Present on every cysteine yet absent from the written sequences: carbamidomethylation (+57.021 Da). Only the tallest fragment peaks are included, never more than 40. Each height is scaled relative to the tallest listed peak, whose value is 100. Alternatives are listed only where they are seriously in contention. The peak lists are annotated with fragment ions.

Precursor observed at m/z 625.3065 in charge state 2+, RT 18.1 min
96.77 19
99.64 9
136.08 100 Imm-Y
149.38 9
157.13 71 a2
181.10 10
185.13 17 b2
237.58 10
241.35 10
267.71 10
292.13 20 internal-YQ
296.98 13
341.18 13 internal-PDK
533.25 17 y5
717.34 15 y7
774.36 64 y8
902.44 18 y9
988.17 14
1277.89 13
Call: AIYQGPSSPDKS, probable, 90%
Formula: C54H84N14O20 | Explained intensity: 74% | Bonds covered: 5 of 11 | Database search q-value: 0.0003 | Protein match: Catechol O-methyltransferase (Comt, P22734) | Taxon: Rattus norvegicus | Observed mass: 1248.598 Da | Residues whose order the peaks leave open: A1-I2, P6-S7, S8-S12

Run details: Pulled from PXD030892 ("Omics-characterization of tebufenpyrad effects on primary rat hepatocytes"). The sample analysed here came from Rattus norvegicus. Sample details: treatment: vehicle (DMSO); dose: 0 µM (1% DMSO); time: 24 h. Peptides were produced with trypsin as the protease. The spectra were recorded on Q Exactive.